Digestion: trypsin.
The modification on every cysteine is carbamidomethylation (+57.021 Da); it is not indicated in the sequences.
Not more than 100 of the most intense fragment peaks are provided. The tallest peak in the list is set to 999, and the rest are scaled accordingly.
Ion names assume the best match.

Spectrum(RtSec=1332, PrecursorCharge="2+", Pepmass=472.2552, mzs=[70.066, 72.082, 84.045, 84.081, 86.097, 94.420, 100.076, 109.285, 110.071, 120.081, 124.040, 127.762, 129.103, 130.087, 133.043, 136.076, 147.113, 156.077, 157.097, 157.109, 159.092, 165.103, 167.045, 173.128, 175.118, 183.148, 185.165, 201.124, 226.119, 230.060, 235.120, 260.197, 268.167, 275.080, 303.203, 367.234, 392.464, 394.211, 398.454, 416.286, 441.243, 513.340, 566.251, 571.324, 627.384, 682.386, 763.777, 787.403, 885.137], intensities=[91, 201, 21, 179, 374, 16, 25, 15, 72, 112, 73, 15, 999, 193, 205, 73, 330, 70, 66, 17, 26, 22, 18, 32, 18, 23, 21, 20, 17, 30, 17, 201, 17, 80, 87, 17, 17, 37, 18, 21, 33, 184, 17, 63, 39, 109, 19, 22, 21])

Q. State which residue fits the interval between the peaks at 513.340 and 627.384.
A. The residue mass of asparagine (N) is 114.043, which matches the gap of 114.044.

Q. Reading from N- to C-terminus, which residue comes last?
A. Residue: lysine (K).

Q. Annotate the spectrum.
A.
* 147.113 = y1
* 303.203 = y3
* 416.286 = y4
* 513.340 = y5
* 627.384 = y6
* 394.211 = y7^2+
* 157.097 = b2
* 130.087 = y1-17
* 129.103 = a2
* 268.167 = internal PIG
* 275.080 = internal CN
* 367.234 = internal PIGV
* 70.066 = imm(P)
* 72.082 = imm(V)
* 84.081 = imm(K-17)
* 86.097 = imm(L/I)
* 133.043 = imm(C(cam))

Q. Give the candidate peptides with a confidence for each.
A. GVCNPIGVK
Match probability: 0.99

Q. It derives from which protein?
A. Phospho-2-dehydro-3-deoxyheptonate aldolase (RGC53_02230, A0AAW8XEU9, Helicobacter pylori), residues 282 to 290; the same sequence is also encoded elsewhere (other genes: 35).